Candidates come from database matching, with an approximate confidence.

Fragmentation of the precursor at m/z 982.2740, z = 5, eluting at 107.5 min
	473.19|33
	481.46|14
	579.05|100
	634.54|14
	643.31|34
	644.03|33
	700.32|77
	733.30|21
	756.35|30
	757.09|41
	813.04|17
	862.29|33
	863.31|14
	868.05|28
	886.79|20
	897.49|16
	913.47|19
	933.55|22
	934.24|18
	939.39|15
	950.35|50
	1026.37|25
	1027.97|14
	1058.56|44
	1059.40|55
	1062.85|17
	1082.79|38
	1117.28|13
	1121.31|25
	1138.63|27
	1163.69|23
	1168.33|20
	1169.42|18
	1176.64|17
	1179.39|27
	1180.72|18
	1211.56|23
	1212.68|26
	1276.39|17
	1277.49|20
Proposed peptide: (tmt)-MDTGVEVSDIGSQDAPIILS(ph)DS(ph)EEEEM(ox)IILEPDK(tmt)NPK(tmt) (0.25) or (tmt)-MDTGVEVSDIGS(ph)QDAPIILSDS(ph)EEEEM(ox)IILEPDK(tmt)NPK(tmt) (0.25) or (tmt)-MDTGVEVSDIGS(ph)QDAPIILS(ph)DSEEEEM(ox)IILEPDK(tmt)NPK(tmt) (0.20) or (tmt)-MDTGVEVS(ph)DIGSQDAPIILSDS(ph)EEEEM(ox)IILEPDK(tmt)NPK(tmt) (0.10) or something unlisted (0.20)
Peaks accounted for (top candidate):
	473.19|33 y2
	481.46|14 ?
	579.05|100 y6^2
	634.54|14 ?
	643.31|34 y7^2
	644.03|33 ?
	700.32|77 y8^2
	733.30|21 b5
	756.35|30 y9^2
	757.09|41 ?
	813.04|17 y10^2
	862.29|33 b6
	863.31|14 b6 iso1
	868.05|28 ?
	886.79|20 ?
	897.49|16 ?
	913.47|19 ?
	933.55|22 ?
	934.24|18 ?
	939.39|15 ?
	950.35|50 ?
	1026.37|25 y21^3
	1027.97|14 ?
	1058.56|44 y22^3
	1059.40|55 y5
	1062.85|17 ?
	1082.79|38 ?
	1117.28|13 ?
	1121.31|25 ?
	1138.63|27 y6-H2O
	1163.69|23 ?
	1168.33|20 ?
	1169.42|18 ?
	1176.64|17 ?
	1179.39|27 ?
	1180.72|18 ?
	1211.56|23 ?
	1212.68|26 ?
	1276.39|17 b10
	1277.49|20 ?

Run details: Species: Homo sapiens. Sample conditions: strain: HEK293T; material: cells; extract: phosphopeptide enrichment (Fe-NTA); fraction: 5. Digestion enzyme: trypsin. Fragment spectra were generated by CID and measured on Orbitrap Fusion Lumos. Expect fragment mass errors of up to 0.5 m/z.